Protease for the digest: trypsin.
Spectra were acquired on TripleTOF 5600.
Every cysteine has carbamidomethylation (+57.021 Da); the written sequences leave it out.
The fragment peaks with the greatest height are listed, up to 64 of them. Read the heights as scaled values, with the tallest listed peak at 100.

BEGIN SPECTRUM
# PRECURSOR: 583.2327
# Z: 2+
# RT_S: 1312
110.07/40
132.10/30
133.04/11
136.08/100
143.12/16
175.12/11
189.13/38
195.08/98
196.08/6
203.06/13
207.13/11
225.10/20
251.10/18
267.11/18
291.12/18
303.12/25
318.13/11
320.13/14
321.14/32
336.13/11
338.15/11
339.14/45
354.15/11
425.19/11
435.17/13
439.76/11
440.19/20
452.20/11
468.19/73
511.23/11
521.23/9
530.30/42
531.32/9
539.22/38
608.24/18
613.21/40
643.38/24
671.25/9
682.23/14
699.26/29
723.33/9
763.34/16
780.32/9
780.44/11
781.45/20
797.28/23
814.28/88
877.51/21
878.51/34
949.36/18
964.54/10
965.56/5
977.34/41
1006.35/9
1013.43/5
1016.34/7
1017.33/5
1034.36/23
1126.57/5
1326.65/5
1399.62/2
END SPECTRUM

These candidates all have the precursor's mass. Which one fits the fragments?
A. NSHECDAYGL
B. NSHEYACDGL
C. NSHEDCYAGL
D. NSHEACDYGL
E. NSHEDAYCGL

Choice D (NSHEACDYGL). Matched b and y fragment ions: 7 for A, 6 for B, 6 for C, 9 for D and 6 for E.

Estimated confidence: 0.99
Explained peaks:
132.10,y1
189.13,y2
339.14,b3
468.19,b4
539.22,b5
699.26,b6
814.28,b7
977.34,b8
1034.36,b9
321.14,b3-H2O
682.23,b6-NH3
1016.34,b9-H2O
1017.33,b9-NH3
440.19,a4
511.23,a5
949.36,a8
225.10,internal SH
267.11,internal HE
110.07,immonium H
136.08,immonium Y